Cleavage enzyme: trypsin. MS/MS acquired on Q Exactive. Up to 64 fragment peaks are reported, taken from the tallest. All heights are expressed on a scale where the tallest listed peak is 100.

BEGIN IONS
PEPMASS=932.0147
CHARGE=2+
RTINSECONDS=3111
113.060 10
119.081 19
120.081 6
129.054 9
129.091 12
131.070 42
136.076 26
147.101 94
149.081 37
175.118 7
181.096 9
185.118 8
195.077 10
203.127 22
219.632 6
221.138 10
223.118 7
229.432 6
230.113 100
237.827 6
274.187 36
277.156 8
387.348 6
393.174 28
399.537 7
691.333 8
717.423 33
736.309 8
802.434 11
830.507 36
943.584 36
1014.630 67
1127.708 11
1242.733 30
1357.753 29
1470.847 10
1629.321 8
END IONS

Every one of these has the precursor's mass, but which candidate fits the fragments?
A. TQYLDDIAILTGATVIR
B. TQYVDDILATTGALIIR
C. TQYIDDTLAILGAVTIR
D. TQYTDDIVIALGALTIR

A, peptide TQYLDDIAILTGATVIR. Matched b and y ions: 12 for A, 4 for B, 8 for C and 4 for D.

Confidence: 99%
Peak annotations:
| m/z | ion |
|---|---|
| 136.076 | imm Y |
| 175.118 | y1 |
| 230.113 | b2 |
| 277.156 | int(YL) |
| 393.174 | b3 |
| 717.423 | y7 |
| 736.309 | b6 |
| 830.507 | y8 |
| 943.584 | y9 |
| 1014.630 | y10 |
| 1127.708 | y11 |
| 1242.733 | y12 |
| 1357.753 | y13 |
| 1470.847 | y14 |